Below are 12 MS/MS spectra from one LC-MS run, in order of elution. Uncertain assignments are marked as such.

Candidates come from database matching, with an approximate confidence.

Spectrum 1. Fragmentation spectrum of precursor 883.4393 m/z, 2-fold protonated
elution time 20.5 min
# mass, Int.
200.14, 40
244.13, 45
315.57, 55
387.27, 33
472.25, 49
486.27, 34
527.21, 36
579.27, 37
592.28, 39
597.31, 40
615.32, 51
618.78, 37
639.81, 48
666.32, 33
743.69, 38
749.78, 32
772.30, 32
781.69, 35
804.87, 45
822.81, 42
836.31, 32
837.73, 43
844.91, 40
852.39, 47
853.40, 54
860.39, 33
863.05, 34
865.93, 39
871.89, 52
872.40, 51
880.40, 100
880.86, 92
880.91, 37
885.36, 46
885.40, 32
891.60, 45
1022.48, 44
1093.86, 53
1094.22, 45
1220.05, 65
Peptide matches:
#1 KKNDEPDQLPEPAER	60%
Peak assignments:
m/z 615.32: b5
m/z 472.25: y4
m/z 486.27: b4

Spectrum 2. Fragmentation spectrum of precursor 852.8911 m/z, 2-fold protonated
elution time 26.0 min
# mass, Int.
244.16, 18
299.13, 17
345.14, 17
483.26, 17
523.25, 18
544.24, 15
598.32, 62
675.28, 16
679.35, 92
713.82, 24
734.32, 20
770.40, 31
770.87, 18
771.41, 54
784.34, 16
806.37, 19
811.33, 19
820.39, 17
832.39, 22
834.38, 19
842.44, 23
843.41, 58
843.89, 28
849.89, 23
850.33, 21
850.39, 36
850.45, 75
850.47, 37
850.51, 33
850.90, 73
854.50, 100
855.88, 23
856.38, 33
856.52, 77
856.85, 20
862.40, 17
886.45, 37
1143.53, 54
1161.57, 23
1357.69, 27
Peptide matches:
#1 LEM(ox)TASQDSQPEQPK	60%
Peak assignments:
m/z 598.32: y5
m/z 1143.53: y10
m/z 843.89: precursor-H2O²⁺
m/z 244.16: y2
m/z 483.26: y4-H2O
m/z 544.24: b5-H2O

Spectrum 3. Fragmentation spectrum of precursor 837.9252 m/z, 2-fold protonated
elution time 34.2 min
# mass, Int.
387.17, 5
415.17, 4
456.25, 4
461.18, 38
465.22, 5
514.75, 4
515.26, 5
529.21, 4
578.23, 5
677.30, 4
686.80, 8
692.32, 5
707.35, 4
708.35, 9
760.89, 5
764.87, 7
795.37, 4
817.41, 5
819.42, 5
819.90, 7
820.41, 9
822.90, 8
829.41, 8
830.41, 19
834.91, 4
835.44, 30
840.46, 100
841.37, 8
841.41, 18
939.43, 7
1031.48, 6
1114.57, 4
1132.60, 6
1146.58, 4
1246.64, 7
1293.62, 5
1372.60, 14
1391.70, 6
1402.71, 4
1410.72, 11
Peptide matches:
#1 HQAQEVLEELDVHK	60%
Peak assignments:
m/z 829.41: precursor-NH3²⁺
m/z 764.87: b13²⁺
m/z 1391.70: b12
m/z 760.89: y13-NH3²⁺
m/z 465.22: b4

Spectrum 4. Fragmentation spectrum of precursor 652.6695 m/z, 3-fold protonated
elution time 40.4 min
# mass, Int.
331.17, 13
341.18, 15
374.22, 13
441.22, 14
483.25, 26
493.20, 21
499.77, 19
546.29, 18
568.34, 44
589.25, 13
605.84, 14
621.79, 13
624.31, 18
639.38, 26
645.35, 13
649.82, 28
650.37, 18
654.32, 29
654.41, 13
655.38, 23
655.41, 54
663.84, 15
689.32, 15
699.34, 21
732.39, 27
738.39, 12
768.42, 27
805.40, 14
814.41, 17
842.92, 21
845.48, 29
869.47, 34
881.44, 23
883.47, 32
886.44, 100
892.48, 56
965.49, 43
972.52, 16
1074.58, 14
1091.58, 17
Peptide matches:
#1 ALSGSDVAFHENQILQAR	90%
Calculated monoisotopic mass: 1954.9861 Da | Intensity explained: 22% | Stretches of unproven order: A1-L2, S5-V7, A8-L15, Q16-R18
Peak assignments:
m/z 886.44: y16²⁺
m/z 842.92: y15²⁺
m/z 546.29: y9-NH3²⁺
m/z 1091.58: y9-NH3
m/z 814.41: y14²⁺
m/z 663.84: y11²⁺
m/z 805.40: y14-H2O²⁺
m/z 374.22: y3
Further peaks fit a co-eluting peptide: VAPEEHPVLLTEAPLNPK/3 at m/z 652.03, with y5 568.34, y6 639.38, y7 768.42, y8 869.47

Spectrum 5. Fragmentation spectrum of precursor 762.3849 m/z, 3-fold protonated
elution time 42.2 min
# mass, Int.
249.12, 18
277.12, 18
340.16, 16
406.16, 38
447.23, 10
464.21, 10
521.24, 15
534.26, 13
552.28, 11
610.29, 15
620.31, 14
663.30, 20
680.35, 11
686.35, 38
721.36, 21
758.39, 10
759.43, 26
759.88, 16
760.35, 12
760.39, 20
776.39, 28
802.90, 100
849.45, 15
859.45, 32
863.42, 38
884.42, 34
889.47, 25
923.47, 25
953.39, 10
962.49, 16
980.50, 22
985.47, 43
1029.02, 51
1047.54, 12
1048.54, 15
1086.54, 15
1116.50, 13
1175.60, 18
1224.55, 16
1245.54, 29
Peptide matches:
#1 IDPNQIPRPGSSSSPTVFETR	90%
Calculated monoisotopic mass: 2284.1448 Da | Intensity explained: 36% | Stretches of unproven order: P7-S14, P15-V17, F18-R21
Peak assignments:
m/z 802.90: y15²⁺
m/z 1029.02: y19²⁺
m/z 686.35: y19³⁺
m/z 859.45: y16²⁺
m/z 923.47: y17²⁺
m/z 980.50: y18²⁺
m/z 340.16: int. PNQ
m/z 849.45: y7
m/z 1086.54: y20²⁺
m/z 552.28: y4
Further peaks fit a co-eluting peptide: FEEMTYTVDQMK/2 at m/z 761.33, with b2 277.12, b3 406.16, y4 521.24, y5 620.31, y6 721.36, y7 884.42, y8 985.47, y9 1116.50, y10 1245.54

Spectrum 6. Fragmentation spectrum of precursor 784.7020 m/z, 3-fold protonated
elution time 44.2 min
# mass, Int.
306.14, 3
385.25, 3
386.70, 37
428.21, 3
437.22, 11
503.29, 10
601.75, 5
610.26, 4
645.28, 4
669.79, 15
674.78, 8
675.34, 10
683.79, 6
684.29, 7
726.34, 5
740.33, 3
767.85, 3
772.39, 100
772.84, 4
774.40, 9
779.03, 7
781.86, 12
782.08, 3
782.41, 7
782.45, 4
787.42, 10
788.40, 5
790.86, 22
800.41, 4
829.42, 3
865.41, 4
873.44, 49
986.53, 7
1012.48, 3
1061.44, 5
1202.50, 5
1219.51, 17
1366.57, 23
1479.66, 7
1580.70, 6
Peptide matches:
#1 YSAWHADTETGFITPGDTQVR	90%
Calculated monoisotopic mass: 2351.0818 Da | Intensity explained: 80% | Stretches of unproven order: Y1-H5, A6-E9, T10-G11, G16-D17, T18-R21
Peak assignments:
m/z 772.39: y7
m/z 873.44: y8
m/z 386.70: y7²⁺
m/z 1366.57: b12
m/z 790.86: b14²⁺
m/z 1219.51: b11
m/z 781.86: b14-H2O²⁺
m/z 437.22: y8²⁺
m/z 675.34: y6
m/z 503.29: y4
m/z 674.78: b12-H2O²⁺
m/z 779.03: precursor-NH3³⁺
m/z 986.53: y9
m/z 684.29: b12²⁺+i
m/z 1479.66: b13
m/z 1580.70: b14
m/z 683.79: b12²⁺
m/z 1061.44: b9
m/z 610.26: b11²⁺
m/z 645.28: b5
m/z 740.33: b13²⁺
m/z 306.14: int. TGF
m/z 428.21: y8-H2O²⁺

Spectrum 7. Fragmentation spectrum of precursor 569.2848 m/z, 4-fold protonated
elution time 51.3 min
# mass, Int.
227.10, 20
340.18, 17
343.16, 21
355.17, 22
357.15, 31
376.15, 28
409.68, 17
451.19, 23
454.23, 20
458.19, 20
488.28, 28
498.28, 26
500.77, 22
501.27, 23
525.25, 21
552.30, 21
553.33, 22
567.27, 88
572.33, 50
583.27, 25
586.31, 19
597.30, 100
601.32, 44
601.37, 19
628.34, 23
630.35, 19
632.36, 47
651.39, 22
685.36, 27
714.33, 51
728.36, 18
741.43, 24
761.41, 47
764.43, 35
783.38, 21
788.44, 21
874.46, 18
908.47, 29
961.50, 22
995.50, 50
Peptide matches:
#1 EPPIEDQLAFHTLWPESHK	60%
Peak assignments:
m/z 597.30: y5
m/z 783.38: y6
m/z 227.10: b2

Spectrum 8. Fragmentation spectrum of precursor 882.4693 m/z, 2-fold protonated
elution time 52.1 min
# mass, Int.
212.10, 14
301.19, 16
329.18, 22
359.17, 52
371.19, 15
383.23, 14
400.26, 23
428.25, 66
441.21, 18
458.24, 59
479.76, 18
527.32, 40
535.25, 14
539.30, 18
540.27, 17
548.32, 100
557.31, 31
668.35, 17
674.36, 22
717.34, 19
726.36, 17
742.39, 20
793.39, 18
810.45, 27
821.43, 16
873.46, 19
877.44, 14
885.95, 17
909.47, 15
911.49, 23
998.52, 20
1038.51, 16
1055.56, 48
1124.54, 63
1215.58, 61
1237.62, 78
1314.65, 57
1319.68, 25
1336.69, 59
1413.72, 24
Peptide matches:
#1 TGGLVVLSESFGHSVFK	90%
Calculated monoisotopic mass: 1762.9254 Da | Intensity explained: 37% | Stretches of unproven order: T1-L4, S8-S10, G12-K17
Peak assignments:
m/z 1237.62: y11
m/z 428.25: b5
m/z 1124.54: y10
m/z 1336.69: y12
m/z 527.32: b6
m/z 1319.68: y12-NH3
m/z 400.26: a5
m/z 329.18: b4
m/z 674.36: y6
m/z 873.46: precursor-H2O²⁺
m/z 821.43: y7
m/z 301.19: a4

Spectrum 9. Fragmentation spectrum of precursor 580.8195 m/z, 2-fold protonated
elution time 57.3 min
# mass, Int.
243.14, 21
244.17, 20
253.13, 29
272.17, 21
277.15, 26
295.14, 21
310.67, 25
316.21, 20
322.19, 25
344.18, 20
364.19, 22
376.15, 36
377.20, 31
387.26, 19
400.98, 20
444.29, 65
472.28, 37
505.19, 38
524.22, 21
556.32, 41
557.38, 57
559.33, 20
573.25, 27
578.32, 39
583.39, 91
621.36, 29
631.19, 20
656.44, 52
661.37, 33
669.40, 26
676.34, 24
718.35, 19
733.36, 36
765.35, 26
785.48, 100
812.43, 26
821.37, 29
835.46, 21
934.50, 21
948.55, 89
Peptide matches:
#1 DPYEVLGVLR	99%
Calculated monoisotopic mass: 1159.6237 Da | Intensity explained: 34% | Stretches of unproven order: D1-P2, V8-R10
Peak assignments:
m/z 785.48: y7
m/z 948.55: y8
m/z 444.29: y4
m/z 557.38: y5
m/z 656.44: y6
m/z 505.19: b4
m/z 376.15: b3
m/z 387.26: y3

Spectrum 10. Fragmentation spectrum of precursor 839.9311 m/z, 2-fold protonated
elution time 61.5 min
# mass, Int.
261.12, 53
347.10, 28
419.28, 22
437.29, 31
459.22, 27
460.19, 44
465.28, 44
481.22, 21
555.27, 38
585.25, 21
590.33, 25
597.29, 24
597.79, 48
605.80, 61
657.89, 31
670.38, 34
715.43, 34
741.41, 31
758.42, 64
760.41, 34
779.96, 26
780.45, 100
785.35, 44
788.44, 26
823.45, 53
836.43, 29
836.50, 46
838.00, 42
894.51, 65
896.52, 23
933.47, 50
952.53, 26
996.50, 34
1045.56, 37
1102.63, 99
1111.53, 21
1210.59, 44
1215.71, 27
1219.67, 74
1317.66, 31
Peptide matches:
#1 LGEC(cam)PLDPGGYFIIK	60%
Peak assignments:
m/z 1219.67: y11
m/z 894.51: y8
m/z 460.19: b4
m/z 785.35: b7

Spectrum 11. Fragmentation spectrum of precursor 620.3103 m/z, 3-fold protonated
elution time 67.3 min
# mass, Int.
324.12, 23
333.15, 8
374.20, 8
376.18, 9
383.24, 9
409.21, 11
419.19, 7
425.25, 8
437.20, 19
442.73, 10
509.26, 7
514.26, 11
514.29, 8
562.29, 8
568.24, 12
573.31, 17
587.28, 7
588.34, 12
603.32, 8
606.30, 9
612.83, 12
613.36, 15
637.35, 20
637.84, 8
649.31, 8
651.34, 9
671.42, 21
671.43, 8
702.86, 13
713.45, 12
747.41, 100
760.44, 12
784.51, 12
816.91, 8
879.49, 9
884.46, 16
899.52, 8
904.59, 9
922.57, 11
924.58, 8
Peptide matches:
#1 EPDLMELFHPFGAVTR	90%
Calculated monoisotopic mass: 1857.9084 Da | Intensity explained: 42% | Stretches of unproven order: E1-P2, D3-L4, E6-F8, P10-R16
Peak assignments:
m/z 747.41: y7
m/z 324.12: b3-H2O
m/z 637.35: y11²⁺
m/z 437.20: b4-H2O
m/z 884.46: y8
m/z 702.86: y12²⁺
m/z 568.24: b5-H2O
m/z 442.73: y8²⁺
m/z 816.91: y14²⁺

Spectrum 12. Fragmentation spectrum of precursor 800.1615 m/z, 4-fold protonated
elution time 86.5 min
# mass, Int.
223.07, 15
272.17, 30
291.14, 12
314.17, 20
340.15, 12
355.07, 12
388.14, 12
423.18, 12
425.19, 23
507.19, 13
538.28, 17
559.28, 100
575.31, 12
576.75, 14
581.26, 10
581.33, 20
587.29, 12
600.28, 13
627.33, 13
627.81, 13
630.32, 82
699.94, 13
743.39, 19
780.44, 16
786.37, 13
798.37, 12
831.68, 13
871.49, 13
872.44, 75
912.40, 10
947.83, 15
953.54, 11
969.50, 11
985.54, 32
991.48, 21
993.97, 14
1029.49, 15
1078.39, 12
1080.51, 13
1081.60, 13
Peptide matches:
#1 TLTESLNNGNEATAQEALELLIELAGTEPR	60%
Peak assignments:
m/z 559.28: y5
m/z 630.32: y6
m/z 872.44: y8
m/z 985.54: y9
m/z 272.17: y2
m/z 743.39: y7
m/z 627.33: b6-H2O
m/z 1081.60: y10-NH3

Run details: The biological material was derived from Arabidopsis thaliana. The study asks how the kinetochore protein KNL2 is degraded in Arabidopsis and tests the role of the APC/C ubiquitin ligase. Tagged KNL2 was affinity-purified from Arabidopsis suspension cells, and the co-purified proteins were identified by gel-based LC-MS/MS to find interaction partners, including ubiquitin-pathway proteins. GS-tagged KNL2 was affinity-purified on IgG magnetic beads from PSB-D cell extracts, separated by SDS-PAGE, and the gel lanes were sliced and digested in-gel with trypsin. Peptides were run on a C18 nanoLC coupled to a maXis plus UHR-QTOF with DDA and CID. Experimental condition: extract: IgG bead affinity purification, in-gel tryptic digest. The digesting enzyme was trypsin. Measurements were performed with maXis as the instrument.